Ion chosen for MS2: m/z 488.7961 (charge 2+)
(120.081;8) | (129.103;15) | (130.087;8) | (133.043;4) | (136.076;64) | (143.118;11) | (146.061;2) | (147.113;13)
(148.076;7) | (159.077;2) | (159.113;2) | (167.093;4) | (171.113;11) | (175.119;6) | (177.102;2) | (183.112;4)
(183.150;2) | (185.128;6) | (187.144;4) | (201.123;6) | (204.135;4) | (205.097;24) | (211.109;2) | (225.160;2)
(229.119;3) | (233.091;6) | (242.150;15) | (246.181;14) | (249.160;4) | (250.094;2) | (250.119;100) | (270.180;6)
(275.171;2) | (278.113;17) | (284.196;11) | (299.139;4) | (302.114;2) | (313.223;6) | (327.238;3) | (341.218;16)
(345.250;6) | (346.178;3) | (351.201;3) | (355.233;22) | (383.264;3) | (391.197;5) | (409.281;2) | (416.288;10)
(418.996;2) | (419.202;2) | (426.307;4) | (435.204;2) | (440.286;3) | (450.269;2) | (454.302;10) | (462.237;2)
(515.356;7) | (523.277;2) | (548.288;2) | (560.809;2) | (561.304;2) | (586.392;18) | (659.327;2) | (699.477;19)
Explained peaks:
y1 147.113
y2 246.181
y3 345.250
y4 416.288
y5 515.356
y6 586.392
y7 699.477
b2 278.113
b3 391.197
b4 462.237
b5 561.304
y1-H2O 129.103
y1-NH3 130.087
y3-H2O 327.238
a2 250.119
int. AV-CO 143.118
int. AV 171.113
int. LA 185.128
int. AVA 242.150
int. VAV 270.180
int. LAV 284.196
int. AVAV 341.218
int. LAVA 355.233
Imm-Y 136.076
Putative peptide: (+57.02)-GYLAVAVVK
ID confidence: 70%
Other contenders: none

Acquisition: Species sampled: Megalocytivirus sp. Sample conditions: strain: FD201807; material: supernatant of virus-infected cells; genome: OQ475017. The peptides result from digestion with trypsin. Instrument and fragmentation method: Q Exactive HF, HCD.